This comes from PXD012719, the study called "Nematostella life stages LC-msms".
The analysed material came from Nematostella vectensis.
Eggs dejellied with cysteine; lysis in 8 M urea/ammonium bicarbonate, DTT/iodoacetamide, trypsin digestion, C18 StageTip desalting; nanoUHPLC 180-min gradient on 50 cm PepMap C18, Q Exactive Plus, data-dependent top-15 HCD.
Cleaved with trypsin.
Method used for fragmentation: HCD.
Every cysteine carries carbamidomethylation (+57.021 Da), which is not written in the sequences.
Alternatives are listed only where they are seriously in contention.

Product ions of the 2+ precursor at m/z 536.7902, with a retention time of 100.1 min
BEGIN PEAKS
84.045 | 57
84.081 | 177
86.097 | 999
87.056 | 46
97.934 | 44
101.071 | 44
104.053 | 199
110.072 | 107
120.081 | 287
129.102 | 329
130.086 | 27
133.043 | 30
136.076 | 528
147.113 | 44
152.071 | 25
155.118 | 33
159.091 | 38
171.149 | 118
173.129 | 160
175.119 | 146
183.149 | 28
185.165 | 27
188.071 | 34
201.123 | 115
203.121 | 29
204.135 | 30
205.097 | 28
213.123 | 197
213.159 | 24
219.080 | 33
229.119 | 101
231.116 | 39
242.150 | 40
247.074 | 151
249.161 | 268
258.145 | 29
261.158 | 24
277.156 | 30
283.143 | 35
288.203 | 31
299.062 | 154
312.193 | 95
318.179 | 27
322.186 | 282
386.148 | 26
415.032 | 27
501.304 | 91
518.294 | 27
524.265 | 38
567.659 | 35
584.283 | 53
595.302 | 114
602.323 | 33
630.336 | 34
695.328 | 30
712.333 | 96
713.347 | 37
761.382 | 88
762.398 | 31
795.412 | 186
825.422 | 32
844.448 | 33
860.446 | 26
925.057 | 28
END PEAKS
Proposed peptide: [Acetyl]-AVVMEGPLSK
Conf.: 98%
Competing matches: none in contention
Modified residues: acetylation on the N-terminus
Precursor error: +2.2 ppm
Share of listed intensity explained: 38%
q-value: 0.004
Protein: Oxysterol-binding protein (NEMVEDRAFT_v1g213187, A7SJE8)
Organism: Nematostella vectensis
Observed mass: 1071.566 Da
Order taken from the database: A1-V2, G6-S9
Labelled peaks: y1 = 147.113, y5 = 501.304, y6 = 630.336, y7 = 761.382, y8 = 860.446, b2 = 213.123, b3 = 312.193, y1-H2O = 129.102, y1-NH3 = 130.086, y5-H2O(2+) = 242.150, imm E-H2O = 84.045, imm K-NH3 = 84.081, imm L/I = 86.097, imm M = 104.053